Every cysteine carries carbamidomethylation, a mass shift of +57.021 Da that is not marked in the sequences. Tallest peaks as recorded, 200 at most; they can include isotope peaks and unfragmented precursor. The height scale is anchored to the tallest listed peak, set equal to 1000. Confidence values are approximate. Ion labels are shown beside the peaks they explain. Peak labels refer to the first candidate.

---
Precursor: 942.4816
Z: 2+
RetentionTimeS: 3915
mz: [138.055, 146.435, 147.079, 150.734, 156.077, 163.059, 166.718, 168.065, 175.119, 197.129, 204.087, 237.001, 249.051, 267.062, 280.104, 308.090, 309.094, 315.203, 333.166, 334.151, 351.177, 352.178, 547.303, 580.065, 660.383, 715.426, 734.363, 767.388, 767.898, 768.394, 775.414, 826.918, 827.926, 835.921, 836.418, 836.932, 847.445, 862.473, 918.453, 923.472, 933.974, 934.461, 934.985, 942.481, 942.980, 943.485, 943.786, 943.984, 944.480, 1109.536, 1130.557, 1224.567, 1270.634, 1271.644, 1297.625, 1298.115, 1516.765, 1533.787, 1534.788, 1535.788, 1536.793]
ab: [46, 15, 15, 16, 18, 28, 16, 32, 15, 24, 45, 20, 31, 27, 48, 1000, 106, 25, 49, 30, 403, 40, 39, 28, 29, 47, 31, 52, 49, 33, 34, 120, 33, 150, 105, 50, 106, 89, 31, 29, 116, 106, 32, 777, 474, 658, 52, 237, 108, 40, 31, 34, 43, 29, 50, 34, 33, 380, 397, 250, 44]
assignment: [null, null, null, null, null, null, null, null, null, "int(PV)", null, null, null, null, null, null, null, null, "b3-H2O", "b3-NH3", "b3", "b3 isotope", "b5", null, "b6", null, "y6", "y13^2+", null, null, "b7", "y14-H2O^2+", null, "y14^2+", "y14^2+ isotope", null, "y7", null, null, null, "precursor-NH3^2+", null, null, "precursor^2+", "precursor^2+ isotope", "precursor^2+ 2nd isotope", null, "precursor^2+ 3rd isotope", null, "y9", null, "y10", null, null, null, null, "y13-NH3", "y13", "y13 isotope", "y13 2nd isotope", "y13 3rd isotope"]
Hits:
1. VNHPVIDFDLTNDKEK - 0.90
Elemental formula: C83H130N22O28
Monoisotopic mass: 1882.9425 Da
Precursor mass error: +3.3 ppm
Explained intensity: 66%
Bonds covered: 7 of 15
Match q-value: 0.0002
Source protein: Hemelipoglycoprotein, putative (IscW_ISCW012424, B7QGE3)
Taxon: Ixodes scapularis
Measured neutral mass: 1882.949 Da

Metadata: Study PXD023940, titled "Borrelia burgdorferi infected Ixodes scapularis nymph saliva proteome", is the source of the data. Sample conditions: organism: Ixodes scapularis; material: saliva. Proteins were proteolysed with trypsin. Data were collected on Q Exactive.